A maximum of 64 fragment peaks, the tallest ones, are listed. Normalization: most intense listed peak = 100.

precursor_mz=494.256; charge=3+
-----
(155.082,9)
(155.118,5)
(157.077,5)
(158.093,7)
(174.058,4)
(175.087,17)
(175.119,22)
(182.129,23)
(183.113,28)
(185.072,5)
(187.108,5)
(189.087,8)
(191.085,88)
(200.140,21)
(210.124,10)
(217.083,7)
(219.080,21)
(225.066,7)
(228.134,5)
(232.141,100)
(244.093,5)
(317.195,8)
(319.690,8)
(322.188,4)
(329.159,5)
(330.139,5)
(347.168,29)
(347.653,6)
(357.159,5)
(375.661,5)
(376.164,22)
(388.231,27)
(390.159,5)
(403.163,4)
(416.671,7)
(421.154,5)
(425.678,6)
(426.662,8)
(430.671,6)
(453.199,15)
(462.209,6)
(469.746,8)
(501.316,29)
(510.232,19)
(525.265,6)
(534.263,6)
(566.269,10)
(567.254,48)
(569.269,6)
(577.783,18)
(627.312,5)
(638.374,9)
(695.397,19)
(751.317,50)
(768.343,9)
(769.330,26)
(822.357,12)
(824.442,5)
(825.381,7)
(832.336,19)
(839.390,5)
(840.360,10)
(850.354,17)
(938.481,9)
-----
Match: QVVSENEGHLAAAR
How sure: near certain, 99%
Modifications: none
Molecular formula: C61H101N21O22
Intensity explained: 28%
Bonds covered: 11 of 13
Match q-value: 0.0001
Taxon: Bombyx mori
Identified fragments:
-----
(155.082,9) n/a
(155.118,5) n/a
(157.077,5) n/a
(158.093,7) y(1)-NH3
(174.058,4) n/a
(175.087,17) n/a
(175.119,22) y(1)
(182.129,23) n/a
(183.113,28) n/a
(185.072,5) n/a
(187.108,5) n/a
(189.087,8) n/a
(191.085,88) n/a
(200.140,21) a(2)
(210.124,10) b(2)-H2O
(217.083,7) n/a
(219.080,21) n/a
(225.066,7) n/a
(228.134,5) b(2)
(232.141,100) n/a
(244.093,5) n/a
(317.195,8) y(3)
(319.690,8) y(6)++
(322.188,4) int HLA
(329.159,5) n/a
(330.139,5) n/a
(347.168,29) n/a
(347.653,6) n/a
(357.159,5) n/a
(375.661,5) n/a
(376.164,22) n/a
(388.231,27) y(4)
(390.159,5) n/a
(403.163,4) n/a
(416.671,7) n/a
(421.154,5) n/a
(425.678,6) n/a
(426.662,8) n/a
(430.671,6) n/a
(453.199,15) n/a
(462.209,6) n/a
(469.746,8) y(9)++
(501.316,29) y(5)
(510.232,19) n/a
(525.265,6) b(5)-H2O
(534.263,6) y(10)++
(566.269,10) n/a
(567.254,48) n/a
(569.269,6) y(11)-NH3++
(577.783,18) y(11)++
(627.312,5) y(12)++
(638.374,9) y(6)
(695.397,19) y(7)
(751.317,50) n/a
(768.343,9) n/a
(769.330,26) b(7)-NH3
(822.357,12) n/a
(824.442,5) y(8)
(825.381,7) b(8)-H2O
(832.336,19) n/a
(839.390,5) n/a
(840.360,10) n/a
(850.354,17) n/a
(938.481,9) y(9)
-----

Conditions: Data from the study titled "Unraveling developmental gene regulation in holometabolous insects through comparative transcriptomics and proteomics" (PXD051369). The sample derives from Bombyx mori. Sample conditions: material: whole animal; time: egg, freshly laid (white); stage: egg. Enzyme used for proteolysis: trypsin. Fragmentation by HCD; spectra measured on Orbitrap Exploris 480.